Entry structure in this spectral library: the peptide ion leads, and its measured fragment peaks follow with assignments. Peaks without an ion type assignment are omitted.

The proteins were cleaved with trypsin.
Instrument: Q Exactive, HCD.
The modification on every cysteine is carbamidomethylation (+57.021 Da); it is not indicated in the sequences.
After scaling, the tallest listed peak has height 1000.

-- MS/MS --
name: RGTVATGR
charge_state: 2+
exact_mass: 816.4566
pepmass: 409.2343
- 112.087 = 109 immonium R-NH3
- 157.109 = 89 y(1)-H2O
- 158.093 = 128 y(1)-NH3
- 175.119 = 169 y(1)
- 197.104 = 25 b(2)-NH3
- 215.113 = 115 y(2)-NH3
- 232.141 = 21 y(2)
- 284.665 = 18 b(6)-H2O(2+)
- 316.161 = 24 y(3)-NH3
- 400.229 = 115 precursor-H2O(2+)
- 400.723 = 1000 precursor-NH3(2+)
- 404.224 = 62 y(4)
- 414.248 = 17 b(4)
- 485.286 = 105 b(5)
- 503.297 = 21 y(5)
- 586.331 = 80 b(6)
- 604.344 = 22 y(6)
- 643.352 = 89 b(7)
- 661.363 = 162 y(7)
Confidence: confident, 99%